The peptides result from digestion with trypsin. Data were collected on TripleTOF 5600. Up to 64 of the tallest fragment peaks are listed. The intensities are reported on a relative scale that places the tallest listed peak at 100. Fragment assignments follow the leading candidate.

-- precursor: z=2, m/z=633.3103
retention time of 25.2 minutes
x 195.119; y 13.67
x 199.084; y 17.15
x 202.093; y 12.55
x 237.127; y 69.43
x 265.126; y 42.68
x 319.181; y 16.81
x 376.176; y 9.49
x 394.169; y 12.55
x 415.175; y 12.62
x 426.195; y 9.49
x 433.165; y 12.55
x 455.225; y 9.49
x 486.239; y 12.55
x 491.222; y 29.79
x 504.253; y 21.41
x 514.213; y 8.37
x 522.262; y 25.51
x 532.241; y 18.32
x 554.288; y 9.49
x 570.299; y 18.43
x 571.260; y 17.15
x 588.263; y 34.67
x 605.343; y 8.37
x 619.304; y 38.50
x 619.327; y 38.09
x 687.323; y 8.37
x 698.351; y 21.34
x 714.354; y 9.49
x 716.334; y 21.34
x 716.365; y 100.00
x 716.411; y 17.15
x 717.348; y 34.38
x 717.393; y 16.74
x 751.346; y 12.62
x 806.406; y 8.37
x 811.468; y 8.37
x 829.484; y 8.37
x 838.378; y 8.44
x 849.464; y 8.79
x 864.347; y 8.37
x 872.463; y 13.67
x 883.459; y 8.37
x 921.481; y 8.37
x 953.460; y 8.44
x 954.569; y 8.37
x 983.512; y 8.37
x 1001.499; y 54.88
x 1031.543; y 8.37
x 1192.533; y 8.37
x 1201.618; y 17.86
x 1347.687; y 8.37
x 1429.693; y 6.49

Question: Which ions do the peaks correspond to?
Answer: PP internal at 195.119, a2 at 237.127, b2 at 265.126, b3 at 394.169, b4-18 at 433.165, y4-18 at 504.253, y4 at 522.262, b5-18 at 532.241, y5 at 619.304, y6-18 at 698.351, y6 at 716.365, y8 at 872.463, y9-18 at 983.512, y9 at 1001.499

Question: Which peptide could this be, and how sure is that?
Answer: TYEGVPPPYDK (99%)

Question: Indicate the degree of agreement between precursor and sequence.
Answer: The calculated m/z equals 633.3061; accordingly, the error equals +6.7 ppm.

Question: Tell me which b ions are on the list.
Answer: b2 and b3.

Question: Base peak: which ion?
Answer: m/z 716.365 corresponds to y6, i.e. the last 6 residues (PPPYDK), charge 1+.

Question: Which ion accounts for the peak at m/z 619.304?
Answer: mz=619.304; ion=y5; description=the last 5 residues (PPYDK), charge 1+